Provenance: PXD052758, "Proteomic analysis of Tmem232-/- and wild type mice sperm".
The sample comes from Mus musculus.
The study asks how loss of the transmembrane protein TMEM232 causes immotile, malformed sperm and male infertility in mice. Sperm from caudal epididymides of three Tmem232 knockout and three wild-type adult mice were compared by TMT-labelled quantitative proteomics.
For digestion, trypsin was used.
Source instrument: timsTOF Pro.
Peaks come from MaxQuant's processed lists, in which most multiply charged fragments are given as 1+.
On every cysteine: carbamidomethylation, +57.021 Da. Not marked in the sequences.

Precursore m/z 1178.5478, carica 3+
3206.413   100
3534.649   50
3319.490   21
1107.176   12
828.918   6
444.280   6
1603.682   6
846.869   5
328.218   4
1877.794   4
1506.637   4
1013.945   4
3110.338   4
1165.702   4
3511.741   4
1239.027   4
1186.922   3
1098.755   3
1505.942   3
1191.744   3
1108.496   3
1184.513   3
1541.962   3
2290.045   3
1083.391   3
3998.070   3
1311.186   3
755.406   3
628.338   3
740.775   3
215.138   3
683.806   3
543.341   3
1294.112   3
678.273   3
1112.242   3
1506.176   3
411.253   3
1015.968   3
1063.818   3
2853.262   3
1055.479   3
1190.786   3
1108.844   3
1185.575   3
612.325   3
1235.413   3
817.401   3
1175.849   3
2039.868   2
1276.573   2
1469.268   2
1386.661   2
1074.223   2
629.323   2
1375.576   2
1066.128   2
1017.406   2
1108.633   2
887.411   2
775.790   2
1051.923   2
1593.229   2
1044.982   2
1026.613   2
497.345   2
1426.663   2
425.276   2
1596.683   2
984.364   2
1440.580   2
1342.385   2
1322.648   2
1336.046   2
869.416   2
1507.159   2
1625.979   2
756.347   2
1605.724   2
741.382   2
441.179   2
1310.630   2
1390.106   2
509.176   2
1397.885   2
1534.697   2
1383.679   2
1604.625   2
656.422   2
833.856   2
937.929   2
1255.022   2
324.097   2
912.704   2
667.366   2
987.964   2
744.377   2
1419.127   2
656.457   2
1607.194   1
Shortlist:
  TLIPVCADNQMTYYNACYFCLEQLVSPIK plus a sodium ion in place of a proton (+21.982 Da), site not determined: 40%
Measured neutral mass: 3532.622 Da
Fragment assignments:
ion	m/z
b2	215.14
b3	328.22
b4	425.28
y4	444.28
internal YNAC	509.18
y5	543.34
y6	656.42
y11++	667.37
b7	755.41
y13++	828.92
y9	1026.61
y22++	1390.11
y26++	1603.68
b16	1877.79
y26	3206.41
y27	3319.49